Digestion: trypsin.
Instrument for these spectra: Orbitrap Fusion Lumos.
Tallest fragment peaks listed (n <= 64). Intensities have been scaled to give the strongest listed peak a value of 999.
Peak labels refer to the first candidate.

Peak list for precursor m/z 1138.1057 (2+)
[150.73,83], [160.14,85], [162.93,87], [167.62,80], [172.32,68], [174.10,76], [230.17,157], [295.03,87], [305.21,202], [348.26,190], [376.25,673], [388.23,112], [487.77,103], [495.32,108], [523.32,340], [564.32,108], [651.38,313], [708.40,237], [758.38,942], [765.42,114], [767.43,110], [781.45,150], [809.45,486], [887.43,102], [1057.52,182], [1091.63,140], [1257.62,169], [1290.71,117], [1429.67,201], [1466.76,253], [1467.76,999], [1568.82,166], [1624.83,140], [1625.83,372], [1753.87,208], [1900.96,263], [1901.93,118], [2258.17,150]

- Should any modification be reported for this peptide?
  Yes, specifically a TMTpro tag on the N-terminus.

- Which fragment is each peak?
  388.23 (y3 +NVR), 758.38 (y7), 887.43 (y8 +E), 1057.52 (y10 +AV), 1466.76 (y14), 1624.83 (y16 +GT), 376.25 (b1 +(tmtpro)-A), 523.32 (b2 +F), 651.38 (b3 +Q), 708.40 (b4 +G), 809.45 (b5 +T), 348.26 (a1), 495.32 (a2), 781.45 (a5), 305.21 (intact tag)

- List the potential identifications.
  {"(tmtpro)-AFQGTPLAQAVEGPSENVR": 0.99}

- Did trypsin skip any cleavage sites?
  None present.

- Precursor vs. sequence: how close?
  Since the calculated m/z is 1138.1037, the error works out to +1.7 ppm.

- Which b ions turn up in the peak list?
  b1, b2, b3, b4 and b5.

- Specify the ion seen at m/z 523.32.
  Identity of m/z 523.32: b2 - the first 2 residues (AF), charge 1+.